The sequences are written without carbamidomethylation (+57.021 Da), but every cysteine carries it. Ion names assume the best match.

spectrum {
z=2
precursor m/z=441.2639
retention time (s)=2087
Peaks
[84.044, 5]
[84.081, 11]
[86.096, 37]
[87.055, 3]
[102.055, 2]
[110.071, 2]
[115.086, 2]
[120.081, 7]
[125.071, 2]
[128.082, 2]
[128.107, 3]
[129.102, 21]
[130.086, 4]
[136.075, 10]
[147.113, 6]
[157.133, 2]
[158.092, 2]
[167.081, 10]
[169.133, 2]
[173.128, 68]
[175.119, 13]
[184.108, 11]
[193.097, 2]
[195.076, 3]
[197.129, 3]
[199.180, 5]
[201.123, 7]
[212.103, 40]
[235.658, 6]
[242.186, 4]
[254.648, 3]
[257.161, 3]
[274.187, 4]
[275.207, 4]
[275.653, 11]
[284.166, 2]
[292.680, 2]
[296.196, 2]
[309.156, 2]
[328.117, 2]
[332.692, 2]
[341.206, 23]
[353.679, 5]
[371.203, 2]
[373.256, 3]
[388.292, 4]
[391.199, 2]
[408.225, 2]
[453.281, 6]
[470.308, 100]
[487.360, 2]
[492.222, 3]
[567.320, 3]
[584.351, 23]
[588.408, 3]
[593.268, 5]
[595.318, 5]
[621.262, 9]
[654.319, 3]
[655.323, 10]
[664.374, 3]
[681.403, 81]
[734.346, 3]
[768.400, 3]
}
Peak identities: y1 (175.119) | y2 (274.187) | y3 (373.256) | y4 (470.308) | y4^2 (235.658) | y5 (584.351) | y5^2 (292.680) | y6 (681.403) | y6^2 (341.206) | b2 (201.123) | y1-17 (158.092) | y2-17 (257.161) | y4-17 (453.281) | y5-17 (567.320) | y5-17^2 (284.166) | y6-17 (664.374) | y6-17^2 (332.692) | a2 (173.128) | int. PV-28 (169.133) | int. PN-28 (184.108) | int. PV (197.129) | int. PN (212.103) | int. PVV (296.196) | int. PNP (309.156) | int. PNPV (408.225) | L/I immonium (86.096) | N immonium (87.055)
Ranking: {"SIPNPVVR": 0.99}
Modifications: none
Chemical formula: C39H68N12O11
Monoisotopic mass: 880.5131 Da
Precursor mass error: +0.2 ppm
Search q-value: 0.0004
Protein match: Vacuolar protein sorting-associated protein 13 VPS13 adaptor binding domain-containing protein (KIW84_042736, A0A9D4XGB1)
Protein's organism: Pisum sativum
Probable second peptide in the scan: GYRDELTVLKK/3 at m/z 441.25, with y1 (147.113) | y2 (275.207) | y3 (388.292) | y4 (487.360) | b4 (492.222) | y5 (588.408) | b5 (621.262) | b6 (734.346)

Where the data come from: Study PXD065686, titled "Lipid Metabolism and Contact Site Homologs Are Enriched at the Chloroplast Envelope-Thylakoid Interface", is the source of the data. Biological source: Lathyrus oleraceus. Sample conditions: material: chloroplast membrane fraction; extract: sucrose gradient membrane fraction, in-gel tryptic digest. The digesting enzyme was trypsin. The instrument used was Orbitrap Eclipse.